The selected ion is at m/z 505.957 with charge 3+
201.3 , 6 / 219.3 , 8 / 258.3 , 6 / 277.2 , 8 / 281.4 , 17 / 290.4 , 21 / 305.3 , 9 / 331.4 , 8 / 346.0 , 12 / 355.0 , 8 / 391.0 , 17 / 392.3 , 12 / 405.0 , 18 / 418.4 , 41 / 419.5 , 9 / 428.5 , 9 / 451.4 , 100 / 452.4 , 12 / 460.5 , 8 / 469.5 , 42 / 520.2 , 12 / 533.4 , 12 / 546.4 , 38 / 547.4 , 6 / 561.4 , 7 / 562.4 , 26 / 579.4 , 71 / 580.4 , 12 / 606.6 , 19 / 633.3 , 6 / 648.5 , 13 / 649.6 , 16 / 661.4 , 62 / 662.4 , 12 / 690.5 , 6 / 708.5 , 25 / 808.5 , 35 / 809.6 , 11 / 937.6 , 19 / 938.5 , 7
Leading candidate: (itraq8)-LQDFEQK(itraq8)
Est. probability: 99%
Next best: none found
Modified residues: an iTRAQ 8-plex tag on the N-terminus and an iTRAQ 8-plex tag on K7
Chemical formula: C54[13C]14H110N16[15N]2O20
Calculated monoisotopic mass: 1514.8554 Da
Backbone bonds with an ion: 6 of 6
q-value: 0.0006
Observed mass: 1514.849 Da
Order not fixed by the main ion series: none
What each peak is:
ion	m/z
y1	451.4
y2	579.4
b3	661.4
b5^2	469.5
b1	418.4
b2	546.4
b4	808.5
y2-NH3	562.4
y3	708.5
y2^2	290.4
b5	937.6
b4^2	405.0
b6^2	533.4
y2+i	580.4
y1+i	452.4
b3+i	662.4
b4+i	809.6
b1+i	419.5
y4^2	428.5
b3^2	331.4
y3^2	355.0
b5-H2O^2	460.5
b5+i	938.5
y2-H2O	561.4
b2+i	547.4
y3-H2O	690.5
a3	633.3

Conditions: The sample was obtained from Rattus rattus. The sample: material: INS-1E insulinoma cells; strain: INS-1E. Digestion was done with trypsin. Acquisition details: instrument LTQ Orbitrap Velos, fragmentation CID. Low-resolution MS/MS; allow 0.5 m/z on fragment masses.